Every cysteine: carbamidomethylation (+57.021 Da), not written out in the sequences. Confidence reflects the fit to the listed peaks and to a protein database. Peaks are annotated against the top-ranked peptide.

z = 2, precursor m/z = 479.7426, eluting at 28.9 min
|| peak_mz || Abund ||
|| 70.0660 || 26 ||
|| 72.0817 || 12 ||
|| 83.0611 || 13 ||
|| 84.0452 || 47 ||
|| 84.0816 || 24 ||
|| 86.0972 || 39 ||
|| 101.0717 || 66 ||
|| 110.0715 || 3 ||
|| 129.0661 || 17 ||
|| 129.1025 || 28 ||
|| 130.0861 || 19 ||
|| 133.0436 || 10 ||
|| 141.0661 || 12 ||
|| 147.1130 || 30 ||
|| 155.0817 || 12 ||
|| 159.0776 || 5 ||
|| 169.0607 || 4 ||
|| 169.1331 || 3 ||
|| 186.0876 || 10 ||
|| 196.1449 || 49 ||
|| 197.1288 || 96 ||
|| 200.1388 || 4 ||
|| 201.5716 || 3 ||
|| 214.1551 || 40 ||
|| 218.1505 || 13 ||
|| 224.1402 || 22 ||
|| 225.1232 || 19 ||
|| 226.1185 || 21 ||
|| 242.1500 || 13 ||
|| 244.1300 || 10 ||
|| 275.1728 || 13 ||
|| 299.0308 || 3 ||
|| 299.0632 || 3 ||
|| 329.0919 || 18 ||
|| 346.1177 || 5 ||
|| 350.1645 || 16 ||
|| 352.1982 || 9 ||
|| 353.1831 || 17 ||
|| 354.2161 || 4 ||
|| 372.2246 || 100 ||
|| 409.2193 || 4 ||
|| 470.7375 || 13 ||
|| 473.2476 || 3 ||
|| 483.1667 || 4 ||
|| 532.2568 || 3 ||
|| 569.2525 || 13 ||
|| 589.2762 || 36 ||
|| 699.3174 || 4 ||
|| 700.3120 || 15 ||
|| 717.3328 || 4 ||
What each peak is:
* 147.1130 = y1 +K
* 218.1505 = y2 +A
* 275.1728 = y3 +G
* 372.2246 = y4 +P
* 532.2568 = y5 +C
* 589.2762 = y6 +G
* 717.3328 = y7 +Q
* 242.1500 = b2 +QL
* 129.1025 = y1-H2O
* 130.0861 = y1-NH3
* 200.1388 = y2-H2O
* 354.2161 = y4-H2O
* 700.3120 = y7-NH3
* 224.1402 = b2-H2O
* 225.1232 = b2-NH3
* 352.1982 = b3-H2O
* 353.1831 = b3-NH3
* 409.2193 = b4-H2O
* 569.2525 = b5-H2O
* 101.0717 = a1
* 214.1551 = a2
* 470.7375 = precursor-H2O^2
* 129.0661 = internal GA
* 155.0817 = internal PG
* 186.0876 = internal QG
* 226.1185 = internal PGA
* 346.1177 = internal QGC
* 70.0660 = Imm-P
* 84.0452 = Imm-Q-NH3
* 84.0816 = Imm-K-NH3
* 86.0972 = Imm-L/I
* 133.0436 = Imm-C(cam)
Candidate: QLQGCPGAK
Estimated confidence: 99%
Modified residues: only the fixed ones | Elemental formula: C39H67N13O13S | Share of listed intensity explained: 73% | Backbone bonds with an ion: 7 of 8 | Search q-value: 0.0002 | Organism: Homo sapiens | Observed mass: 957.471 Da | Order not fixed by the main ion series: Q1-L2

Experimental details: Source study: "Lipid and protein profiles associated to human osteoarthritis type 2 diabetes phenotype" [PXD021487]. The sample was prepared from Homo sapiens. Cartilage proteins digested with trypsin; peptides trapped and separated on a PepMap C18 nano column (180 min acetonitrile gradient), Q Exactive positive mode DDA top-10; label-free quantification in Proteome Discoverer 2.2. Digestion: trypsin. Setup: Q Exactive, HCD.